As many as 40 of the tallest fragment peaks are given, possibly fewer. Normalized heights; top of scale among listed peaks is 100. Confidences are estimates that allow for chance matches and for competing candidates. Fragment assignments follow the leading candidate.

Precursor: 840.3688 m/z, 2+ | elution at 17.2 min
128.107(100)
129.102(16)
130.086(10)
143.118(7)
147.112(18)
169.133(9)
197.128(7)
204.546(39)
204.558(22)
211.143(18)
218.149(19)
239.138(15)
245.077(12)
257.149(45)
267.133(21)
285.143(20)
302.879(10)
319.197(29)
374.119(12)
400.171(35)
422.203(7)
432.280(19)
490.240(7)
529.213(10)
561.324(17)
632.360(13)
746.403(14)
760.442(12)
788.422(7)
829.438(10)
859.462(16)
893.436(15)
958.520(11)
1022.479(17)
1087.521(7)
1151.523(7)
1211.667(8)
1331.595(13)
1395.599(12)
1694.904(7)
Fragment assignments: 147.112 (y(1) +K) | 218.149 (y(2) +A) | 319.197 (y(3) +T) | 432.280 (y(4) +L) | 561.324 (y(5) +E) | 632.360 (y(6) +A) | 746.403 (y(7) +N) | 893.436 (y(8) +M[Oxidation]) | 1022.479 (y(9) +E) | 1151.523 (y(10) +E) | 1395.599 (y(12) +DE) | 285.143 (b(2) +[Acetyl]-LE) | 400.171 (b(3) +D) | 529.213 (b(4) +E) | 129.102 (y(1)-H2O) | 130.086 (y(1)-NH3) | 829.438 (y(8)-CH4SO) | 1087.521 (y(10)-CH4SO) | 1331.595 (y(12)-CH4SO) | 267.133 (b(2)-H2O) | 128.107 (a(1)) | 257.149 (a(2)) | 245.077 (internal ED) | 374.119 (internal EDE)
Rank 1: [Acetyl]-LEDEEEM[Oxidation]NAELTAK
Reliability: 85%
Close rivals: anything else, probability 15%
Chemical formula: C68H110N16O31S | Theoretical neutral mass: 1678.7244 Da | Precursor mass error: -0.8 ppm | Explained intensity: 71% | Cleavages seen: 12 of 13 | Neutral mass: 1678.723 Da | Order taken from the database: L1-E2

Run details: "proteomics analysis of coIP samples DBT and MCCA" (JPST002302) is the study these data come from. The biological material was derived from Mus musculus. Proteins were subjected to digestion with trypsin. Spectra were recorded on Q Exactive using HCD fragmentation.